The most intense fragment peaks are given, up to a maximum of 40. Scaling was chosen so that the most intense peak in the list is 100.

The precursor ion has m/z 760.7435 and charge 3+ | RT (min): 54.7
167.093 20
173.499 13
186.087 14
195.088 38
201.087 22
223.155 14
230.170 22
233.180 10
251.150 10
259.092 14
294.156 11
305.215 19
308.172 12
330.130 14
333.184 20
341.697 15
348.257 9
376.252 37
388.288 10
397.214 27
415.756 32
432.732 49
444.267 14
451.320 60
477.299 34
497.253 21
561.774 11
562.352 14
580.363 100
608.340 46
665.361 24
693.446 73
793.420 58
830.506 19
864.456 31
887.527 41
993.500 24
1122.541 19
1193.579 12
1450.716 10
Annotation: 451.32 y1; 580.36 y2; 693.45 y3; 830.51 y4; 415.76 y4^2; 887.53 y5; 444.27 y5^2; 376.25 b1; 477.30 b2; 608.34 b3; 665.36 b4; 793.42 b5; 864.46 b6; 993.50 b7; 1122.54 b8; 1193.58 b9; 1450.72 b12; 562.35 y2-18; 348.26 a1; 167.09 GH-28 internal; 186.09 GQ internal; 195.09 GH internal; 201.09 AE internal; 223.16 HI-28 internal; 251.15 HI internal; 259.09 EE internal; 294.16 VGH internal; 308.17 GHI internal; 330.13 AEE internal; 305.22 cleaved tag
Ranking:
- [+304.2071]-ATMGQAEEATVGHIEK[+304.2071], probability 99%
Precursor error: +0.4 ppm
Matched intensity: 81%
Backbone bonds with an ion: 14 of 15
Protein's organism: Rattus norvegicus
Precursor neutral mass: 2279.209 Da
Residues the ladder does not order: T10-V11

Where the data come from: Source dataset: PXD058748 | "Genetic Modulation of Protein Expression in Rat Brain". The material is from Rattus norvegicus. The sample: material: whole brain. The protease used was trypsin. MS/MS on Orbitrap Fusion, fragmentation by HCD.